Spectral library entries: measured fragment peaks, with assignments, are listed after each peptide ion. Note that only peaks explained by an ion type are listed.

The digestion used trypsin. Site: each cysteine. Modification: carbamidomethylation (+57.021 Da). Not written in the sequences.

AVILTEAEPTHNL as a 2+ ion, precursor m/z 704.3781
mass: 110.071 | h: 9.8 | ion: immonium H
mass: 143.118 | h: 36.8 | ion: a2
mass: 171.112 | h: 63.3 | ion: b2
mass: 197.128 | h: 7.9 | ion: internal LT-H2O
mass: 199.180 | h: 24.6 | ion: internal IL-CO
mass: 215.138 | h: 12.0 | ion: internal LT
mass: 227.175 | h: 15.8 | ion: internal IL
mass: 228.133 | h: 9.0 | ion: y2-H2O
mass: 284.196 | h: 76.1 | ion: b3
mass: 383.203 | h: 32.8 | ion: y3
mass: 397.280 | h: 8.8 | ion: b4
mass: 450.208 | h: 18.4 | ion: internal PTHN
mass: 563.291 | h: 8.6 | ion: y5-H2O
mass: 564.278 | h: 9.8 | ion: y5-NH3
mass: 581.303 | h: 100.0 | ion: y5
mass: 610.319 | h: 8.3 | ion: y11-H2O^2+
mass: 692.335 | h: 17.2 | ion: y6-H2O
mass: 710.342 | h: 15.0 | ion: y6
mass: 781.382 | h: 33.7 | ion: y7
mass: 892.412 | h: 8.0 | ion: y8-H2O
mass: 910.422 | h: 26.2 | ion: y8
mass: 993.462 | h: 9.1 | ion: y9-H2O
mass: 1011.471 | h: 74.4 | ion: y9
mass: 1124.558 | h: 37.2 | ion: y10
mass: 1237.637 | h: 11.7 | ion: y11
Assignment confidence: 99%

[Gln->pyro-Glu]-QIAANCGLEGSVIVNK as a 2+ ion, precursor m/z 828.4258
mass: 129.102 | h: 51.4 | ion: y1-H2O
mass: 130.086 | h: 14.1 | ion: y1-NH3
mass: 147.113 | h: 26.0 | ion: y1
mass: 244.129 | h: 19.9 | ion: y2-NH3
mass: 257.124 | h: 41.4 | ion: internal AAN
mass: 261.155 | h: 100.0 | ion: y2
mass: 268.165 | h: 12.1 | ion: a3
mass: 275.080 | h: 12.9 | ion: internal NC
mass: 296.160 | h: 96.0 | ion: b3
mass: 360.223 | h: 86.3 | ion: y3
mass: 367.197 | h: 42.6 | ion: b4
mass: 460.185 | h: 15.3 | ion: internal CGLE
mass: 473.307 | h: 53.6 | ion: y4
mass: 481.239 | h: 48.0 | ion: b5
mass: 641.270 | h: 66.1 | ion: b6
mass: 698.291 | h: 17.7 | ion: b7
mass: 716.430 | h: 76.5 | ion: y7
mass: 811.372 | h: 16.7 | ion: b8
mass: 845.470 | h: 60.2 | ion: y8
mass: 958.550 | h: 15.8 | ion: y9
mass: 1015.578 | h: 79.1 | ion: y10
mass: 1175.609 | h: 25.5 | ion: y11
Assignment confidence: 99%

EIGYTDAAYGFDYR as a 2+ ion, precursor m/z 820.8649
mass: 120.081 | h: 7.5 | ion: immonium F
mass: 136.075 | h: 86.4 | ion: immonium Y
mass: 175.119 | h: 18.3 | ion: y1
mass: 193.097 | h: 24.8 | ion: internal GY-CO
mass: 215.139 | h: 68.0 | ion: a2
mass: 221.092 | h: 9.4 | ion: internal GY
mass: 225.123 | h: 26.4 | ion: b2-H2O
mass: 237.123 | h: 3.7 | ion: internal YT-CO
mass: 243.133 | h: 15.4 | ion: b2
mass: 265.118 | h: 6.0 | ion: internal YT
mass: 270.108 | h: 2.5 | ion: internal TDA-H2O
mass: 282.144 | h: 13.6 | ion: b3-H2O
mass: 288.119 | h: 2.5 | ion: internal TDA
mass: 300.155 | h: 19.3 | ion: b3
mass: 304.129 | h: 7.8 | ion: internal GYT-H2O
mass: 321.155 | h: 2.7 | ion: y2-NH3
mass: 322.139 | h: 8.9 | ion: internal GYT
mass: 338.181 | h: 100.0 | ion: y2
mass: 435.222 | h: 9.4 | ion: internal IGYT
mass: 445.206 | h: 7.5 | ion: b4-H2O
mass: 453.207 | h: 5.6 | ion: y3
mass: 546.255 | h: 12.8 | ion: b5-H2O
mass: 600.277 | h: 5.1 | ion: y4
mass: 657.297 | h: 30.0 | ion: y5
mass: 891.396 | h: 52.5 | ion: y7
mass: 962.428 | h: 47.6 | ion: y8
mass: 1060.439 | h: 5.2 | ion: y9-NH3
mass: 1077.462 | h: 62.3 | ion: y9
mass: 1160.500 | h: 2.5 | ion: y10-H2O
mass: 1178.510 | h: 63.7 | ion: y10
mass: 1341.579 | h: 8.6 | ion: y11
mass: 1398.596 | h: 25.4 | ion: y12
Assignment confidence: 99%

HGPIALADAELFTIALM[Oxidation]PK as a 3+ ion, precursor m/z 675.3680
mass: 102.055 | h: 18.4 | ion: immonium E
mass: 110.071 | h: 11.0 | ion: immonium H
mass: 120.081 | h: 81.8 | ion: immonium F
mass: 129.102 | h: 23.2 | ion: y1-H2O
mass: 147.113 | h: 14.1 | ion: y1
mass: 185.128 | h: 12.4 | ion: internal IA
mass: 187.071 | h: 9.3 | ion: internal AD
mass: 187.144 | h: 12.2 | ion: internal TI-CO
mass: 201.087 | h: 16.6 | ion: internal AE
mass: 215.139 | h: 12.5 | ion: internal TI
mass: 226.155 | h: 9.4 | ion: y2-H2O
mass: 244.165 | h: 41.3 | ion: y2
mass: 327.202 | h: 11.3 | ion: y3-CH4SO
mass: 330.694 | h: 11.3 | ion: b7^2+
mass: 391.200 | h: 26.1 | ion: y3
mass: 405.222 | h: 10.7 | ion: b4
mass: 423.726 | h: 11.1 | ion: b9^2+
mass: 476.261 | h: 24.0 | ion: b5
mass: 488.248 | h: 12.9 | ion: b10^2+
mass: 504.285 | h: 21.6 | ion: y4
mass: 511.322 | h: 20.0 | ion: y5-CH4SO
mass: 575.320 | h: 43.9 | ion: y5
mass: 589.343 | h: 31.4 | ion: b6
mass: 624.406 | h: 16.4 | ion: y6-CH4SO
mass: 660.388 | h: 15.0 | ion: b7
mass: 688.404 | h: 26.8 | ion: y6
mass: 725.454 | h: 22.1 | ion: y7-CH4SO
mass: 775.408 | h: 44.1 | ion: b8
mass: 789.452 | h: 43.9 | ion: y7
mass: 846.446 | h: 28.3 | ion: b9
mass: 872.520 | h: 13.3 | ion: y8-CH4SO
mass: 936.521 | h: 28.0 | ion: y8
mass: 975.488 | h: 100.0 | ion: b10
mass: 1088.572 | h: 38.8 | ion: b11
mass: 1318.677 | h: 11.6 | ion: b13-H2O
Assignment confidence: 99%

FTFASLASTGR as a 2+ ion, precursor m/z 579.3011
mass: 120.081 | h: 97.5 | ion: immonium F
mass: 157.133 | h: 4.8 | ion: internal LA-CO
mass: 158.092 | h: 3.9 | ion: y1-NH3
mass: 173.128 | h: 4.1 | ion: internal SL-CO
mass: 175.119 | h: 10.6 | ion: y1
mass: 185.128 | h: 1.9 | ion: internal LA
mass: 191.117 | h: 10.0 | ion: internal FA-CO
mass: 201.123 | h: 6.5 | ion: internal SL
mass: 219.112 | h: 11.8 | ion: internal FA
mass: 221.128 | h: 54.9 | ion: a2
mass: 231.112 | h: 31.8 | ion: b2-H2O
mass: 232.140 | h: 4.9 | ion: y2
mass: 249.123 | h: 33.7 | ion: b2
mass: 288.133 | h: 5.3 | ion: internal FAS-H2O
mass: 306.144 | h: 5.7 | ion: internal FAS
mass: 320.159 | h: 4.3 | ion: internal TFA
mass: 333.187 | h: 4.7 | ion: y3
mass: 378.180 | h: 24.1 | ion: b3-H2O
mass: 396.190 | h: 3.7 | ion: b3
mass: 403.192 | h: 4.2 | ion: y4-NH3
mass: 420.219 | h: 22.5 | ion: y4
mass: 491.256 | h: 53.6 | ion: y5
mass: 604.340 | h: 34.2 | ion: y6
mass: 673.360 | h: 4.5 | ion: y7-H2O
mass: 691.371 | h: 100.0 | ion: y7
mass: 744.396 | h: 5.0 | ion: y8-H2O
mass: 762.408 | h: 74.0 | ion: y8
mass: 891.464 | h: 4.3 | ion: y9-H2O
mass: 909.477 | h: 82.5 | ion: y9
mass: 1010.525 | h: 12.4 | ion: y10
Assignment confidence: 99%

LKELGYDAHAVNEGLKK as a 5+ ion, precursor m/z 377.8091
mass: 102.055 | h: 10.8 | ion: immonium E
mass: 110.071 | h: 38.0 | ion: immonium H
mass: 129.102 | h: 58.1 | ion: y1-H2O
mass: 130.086 | h: 14.1 | ion: y1-NH3
mass: 136.076 | h: 100.0 | ion: immonium Y
mass: 147.113 | h: 18.3 | ion: y1
mass: 223.160 | h: 5.5 | ion: y4^2+
mass: 242.186 | h: 5.9 | ion: b2
mass: 275.207 | h: 10.9 | ion: y2
mass: 324.129 | h: 9.0 | ion: internal DAH
mass: 343.233 | h: 10.1 | ion: a3
mass: 371.226 | h: 6.7 | ion: b3
mass: 394.547 | h: 5.6 | ion: y11^3+
mass: 395.167 | h: 5.8 | ion: internal DAHA
mass: 445.313 | h: 11.1 | ion: y4
mass: 498.285 | h: 9.5 | ion: y9^2+
mass: 533.803 | h: 6.0 | ion: y10^2+
mass: 591.317 | h: 14.6 | ion: y11^2+
mass: 688.397 | h: 8.6 | ion: y6
mass: 701.358 | h: 6.6 | ion: y13^2+
mass: 858.501 | h: 6.7 | ion: y8
Assignment confidence: 99%